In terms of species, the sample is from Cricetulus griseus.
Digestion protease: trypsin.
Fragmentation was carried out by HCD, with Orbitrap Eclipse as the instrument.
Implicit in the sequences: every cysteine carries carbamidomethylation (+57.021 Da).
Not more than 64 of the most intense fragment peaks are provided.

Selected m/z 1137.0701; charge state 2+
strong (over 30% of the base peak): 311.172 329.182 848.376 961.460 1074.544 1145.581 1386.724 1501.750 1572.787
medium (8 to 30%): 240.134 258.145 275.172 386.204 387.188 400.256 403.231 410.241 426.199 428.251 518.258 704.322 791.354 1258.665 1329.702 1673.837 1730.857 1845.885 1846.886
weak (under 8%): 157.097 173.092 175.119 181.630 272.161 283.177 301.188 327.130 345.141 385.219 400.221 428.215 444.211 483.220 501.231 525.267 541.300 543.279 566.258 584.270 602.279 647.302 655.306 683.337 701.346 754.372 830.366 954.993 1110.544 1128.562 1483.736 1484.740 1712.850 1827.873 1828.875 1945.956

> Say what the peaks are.
275.172 → y3 +GAK
403.231 → y4 +Q
518.258 → y5 +D
647.302 → y6 +E
704.322 → y7 +G
791.354 → y8 +S
848.376 → y9 +G
961.460 → y10 +L
1074.544 → y11 +L
1145.581 → y12 +A
1258.665 → y13 +L
1329.702 → y14 +A
1386.724 → y15 +G
1501.750 → y16 +N(deam)
1572.787 → y17 +A
1673.837 → y18 +T
1730.857 → y19 +G
1845.885 → y20 +D
157.097 → b2 +GV
258.145 → b3 +T
329.182 → b4 +A
428.251 → b5 +V
543.279 → b6 +D
701.346 → b8 +GT
1128.562 → b13
385.219 → y4-18
386.204 → y4-17
501.231 → y5-17
830.366 → y9-18
1483.736 → y16-18
1712.850 → y19-18
1827.873 → y20-18
240.134 → b3-18
311.172 → b4-18
410.241 → b5-18
525.267 → b6-18
683.337 → b8-18
754.372 → b9-18
1110.544 → b13-18
301.188 → a4
400.256 → a5
173.092 → int TA
272.161 → int VTA
345.141 → int DGTA
387.188 → int TAVD
1484.740 → y16-18 M+1
1828.875 → y20-18 M+1
1846.886 → y20 M+1

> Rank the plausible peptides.
GVTAVDGTAN(deam)GALALLGSGEDQGAK (near certain, 99%)

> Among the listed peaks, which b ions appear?
b2, b3, b4, b5, b6, b8 and b13.

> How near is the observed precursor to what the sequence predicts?
The computed m/z is 1137.0664; the error is therefore +3.2 ppm.